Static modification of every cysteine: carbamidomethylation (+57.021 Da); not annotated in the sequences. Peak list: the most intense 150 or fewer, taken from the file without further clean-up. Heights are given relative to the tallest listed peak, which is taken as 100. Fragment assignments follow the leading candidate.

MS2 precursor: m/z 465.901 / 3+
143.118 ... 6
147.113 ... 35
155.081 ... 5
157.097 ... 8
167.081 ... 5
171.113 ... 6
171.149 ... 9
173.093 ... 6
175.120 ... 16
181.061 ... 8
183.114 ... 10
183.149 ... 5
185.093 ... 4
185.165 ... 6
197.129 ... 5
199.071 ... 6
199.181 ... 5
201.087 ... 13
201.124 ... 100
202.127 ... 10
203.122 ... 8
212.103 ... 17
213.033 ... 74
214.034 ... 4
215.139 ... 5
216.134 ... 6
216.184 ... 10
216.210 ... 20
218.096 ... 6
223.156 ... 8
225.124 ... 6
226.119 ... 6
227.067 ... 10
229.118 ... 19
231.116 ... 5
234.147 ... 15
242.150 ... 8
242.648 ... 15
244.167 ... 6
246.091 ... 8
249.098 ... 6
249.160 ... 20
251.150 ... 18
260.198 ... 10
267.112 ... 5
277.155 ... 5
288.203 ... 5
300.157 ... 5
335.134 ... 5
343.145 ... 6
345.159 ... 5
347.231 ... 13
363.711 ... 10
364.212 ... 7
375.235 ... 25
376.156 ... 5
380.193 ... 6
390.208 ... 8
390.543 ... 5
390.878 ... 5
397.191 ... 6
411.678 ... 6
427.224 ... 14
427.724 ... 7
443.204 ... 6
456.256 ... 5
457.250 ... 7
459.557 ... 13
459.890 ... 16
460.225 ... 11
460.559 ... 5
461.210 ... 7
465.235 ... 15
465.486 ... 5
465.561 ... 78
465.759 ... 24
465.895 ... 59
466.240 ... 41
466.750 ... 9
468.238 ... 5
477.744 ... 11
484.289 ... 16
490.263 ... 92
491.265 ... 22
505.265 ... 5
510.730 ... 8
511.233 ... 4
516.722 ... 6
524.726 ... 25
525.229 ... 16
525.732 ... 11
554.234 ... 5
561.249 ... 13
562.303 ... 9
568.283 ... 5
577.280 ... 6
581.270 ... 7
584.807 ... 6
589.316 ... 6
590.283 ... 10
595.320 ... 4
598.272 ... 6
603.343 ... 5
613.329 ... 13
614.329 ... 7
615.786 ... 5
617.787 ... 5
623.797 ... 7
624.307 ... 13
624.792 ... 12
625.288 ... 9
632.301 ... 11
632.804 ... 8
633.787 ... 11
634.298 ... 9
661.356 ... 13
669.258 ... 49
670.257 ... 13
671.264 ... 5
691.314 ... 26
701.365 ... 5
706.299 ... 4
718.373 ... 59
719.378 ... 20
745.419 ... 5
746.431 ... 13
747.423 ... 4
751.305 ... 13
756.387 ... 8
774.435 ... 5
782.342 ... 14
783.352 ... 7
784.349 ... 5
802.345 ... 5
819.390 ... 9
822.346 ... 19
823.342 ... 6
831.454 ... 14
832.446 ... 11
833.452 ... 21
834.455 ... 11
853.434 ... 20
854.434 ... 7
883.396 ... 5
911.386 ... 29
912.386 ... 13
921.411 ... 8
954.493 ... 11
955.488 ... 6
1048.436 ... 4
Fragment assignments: y1 (147.113); y2 (260.198); y5 (562.303); y7 (756.387); y8 (853.434); y8++ (427.224); y9 (954.493); y9++ (477.744); b2 (212.103); b3 (343.145); b10-NH3 (1048.436); b10-NH3++ (524.726); y8++ isotope (427.724); b10-NH3++ isotope (525.229); b10-NH3++ 2nd isotope (525.732); y8 isotope (854.434)
ID: PNMVTPGHACAIK
Assignment confidence: 0.85
Runners-up: none
PTMs: only the fixed ones
Calculated monoisotopic mass: 1394.6799 Da
Intensity explained: 11%
Bond coverage: 8 of 12
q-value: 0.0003
Observed mass: 1394.681 Da
Order not shown by the fragments: P1-N2, G7-H8, A9-A11

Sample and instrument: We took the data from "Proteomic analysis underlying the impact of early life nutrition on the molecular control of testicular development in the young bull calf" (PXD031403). The sample originates from Bos taurus. Conditions of this sample: material: testes parenchyma. Peptides were generated by digestion with trypsin. Precursors were fragmented using HCD; instrument: Q Exactive.